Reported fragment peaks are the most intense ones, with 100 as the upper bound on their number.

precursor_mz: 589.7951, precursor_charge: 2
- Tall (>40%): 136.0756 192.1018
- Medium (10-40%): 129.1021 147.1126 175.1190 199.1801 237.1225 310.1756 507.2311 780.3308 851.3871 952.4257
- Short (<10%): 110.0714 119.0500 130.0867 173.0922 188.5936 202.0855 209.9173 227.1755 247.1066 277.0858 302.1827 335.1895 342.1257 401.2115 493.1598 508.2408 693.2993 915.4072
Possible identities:
1) LLTASADATC(+57.02)R [almost certain]
Mods: carbamidomethylation on C10; Molecular formula: C47H83N15O18S; Calculated mass: 1177.5761 Da; Mass error: -0.4 ppm; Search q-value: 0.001; Protein: Serine-threonine kinase receptor-associated protein (PTTT1_LOCUS19441, A0A8J9SUN8); Species: Phaeodactylum tricornutum; Order not shown by the fragments: T3-A4, A6-D7, A8-C10
Assignments: 175.1190 -> y1, 199.1801 -> a2, 227.1755 -> b2, 507.2311 -> y4, 693.2993 -> y6, 780.3308 -> y7

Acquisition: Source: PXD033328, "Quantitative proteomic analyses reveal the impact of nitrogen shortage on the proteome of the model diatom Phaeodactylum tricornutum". Species: Phaeodactylum tricornutum. Cleaved with trypsin. Spectra were recorded on Q Exactive HF using HCD fragmentation.